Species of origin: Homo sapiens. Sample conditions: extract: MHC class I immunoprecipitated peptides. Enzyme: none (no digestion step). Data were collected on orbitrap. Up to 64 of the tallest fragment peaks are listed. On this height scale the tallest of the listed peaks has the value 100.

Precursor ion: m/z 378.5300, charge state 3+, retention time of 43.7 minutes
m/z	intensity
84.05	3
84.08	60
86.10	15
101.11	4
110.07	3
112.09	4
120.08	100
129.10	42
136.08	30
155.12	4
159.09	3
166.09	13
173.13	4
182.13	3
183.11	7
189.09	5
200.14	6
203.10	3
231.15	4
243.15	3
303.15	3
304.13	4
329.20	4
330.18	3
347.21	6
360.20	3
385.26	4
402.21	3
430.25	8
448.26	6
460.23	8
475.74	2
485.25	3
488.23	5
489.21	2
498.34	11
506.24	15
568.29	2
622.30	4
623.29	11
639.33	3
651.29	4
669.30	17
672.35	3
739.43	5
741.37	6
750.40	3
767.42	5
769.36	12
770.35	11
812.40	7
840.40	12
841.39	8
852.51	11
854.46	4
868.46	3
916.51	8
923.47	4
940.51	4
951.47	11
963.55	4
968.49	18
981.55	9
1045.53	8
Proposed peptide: KAFTYRSNF (confidence 0.99)
Elemental formula: C53H76N14O14 | Theoretical neutral mass: 1132.5665 Da | Source protein: Zinc finger protein 460 (ZNF460, Q14592) | Location: 287-295 | Species: Homo sapiens | Neutral mass: 1132.568 Da | Order taken from the database: K1-A2, Y5-R6
Ion assignments: 166.09 [y1]; 200.14 [b2]; 347.21 [b3]; 448.26 [b4]; 767.42 [b6]; 854.46 [b7]; 968.49 [b8]; 506.24 [y4-17]; 669.30 [y5-17]; 769.36 [y6-18]; 770.35 [y6-17]; 182.13 [b2-18]; 183.11 [b2-17]; 329.20 [b3-18]; 330.18 [b3-17]; 430.25 [b4-18]; 750.40 [b6-17]; 951.47 [b8-17]; 475.74 [b8-18(2+)]; 101.11 [a1]; 739.43 [a6]; 940.51 [a8]; 568.29 [internal FTYR]; 84.08 [Imm-K-17]; 112.09 [Imm-R-17]; 120.08 [Imm-F]; 136.08 [Imm-Y]